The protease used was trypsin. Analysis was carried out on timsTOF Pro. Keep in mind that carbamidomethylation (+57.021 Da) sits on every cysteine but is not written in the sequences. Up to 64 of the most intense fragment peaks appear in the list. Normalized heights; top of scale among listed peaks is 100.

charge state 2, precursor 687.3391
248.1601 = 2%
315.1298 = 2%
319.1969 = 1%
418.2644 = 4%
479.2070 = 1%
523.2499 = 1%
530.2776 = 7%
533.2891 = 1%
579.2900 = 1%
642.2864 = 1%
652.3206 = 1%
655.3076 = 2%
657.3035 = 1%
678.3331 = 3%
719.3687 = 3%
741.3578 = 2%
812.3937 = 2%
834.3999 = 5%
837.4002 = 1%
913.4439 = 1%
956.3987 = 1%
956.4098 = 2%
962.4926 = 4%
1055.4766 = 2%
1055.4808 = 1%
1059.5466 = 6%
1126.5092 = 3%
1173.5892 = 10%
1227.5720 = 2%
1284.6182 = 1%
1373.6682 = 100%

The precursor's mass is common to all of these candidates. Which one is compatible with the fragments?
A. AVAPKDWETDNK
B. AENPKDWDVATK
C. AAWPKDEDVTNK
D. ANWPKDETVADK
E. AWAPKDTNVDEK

Option B. A count of matched b and y ions gives 1 for A, 16 for B, 1 for C, 2 for D and 1 for E.

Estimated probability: 0.99
Peak annotations: y2 = 248.1601, y3 = 319.1969, y4 = 418.2644, y5 = 533.2891, y6 = 719.3687, y7 = 834.3999, y8 = 962.4926, y9 = 1059.5466, y9++ = 530.2776, y10 = 1173.5892, b3 = 315.1298, b6 = 655.3076, b8 = 956.4098, b9 = 1055.4808, b10 = 1126.5092, b11 = 1227.5720, y11-H2O = 1284.6182, b5-NH3 = 523.2499, parent-H2O++ = 678.3331, parent = 1373.6682, internal PKDWD = 642.2864, internal PKDWDV = 741.3578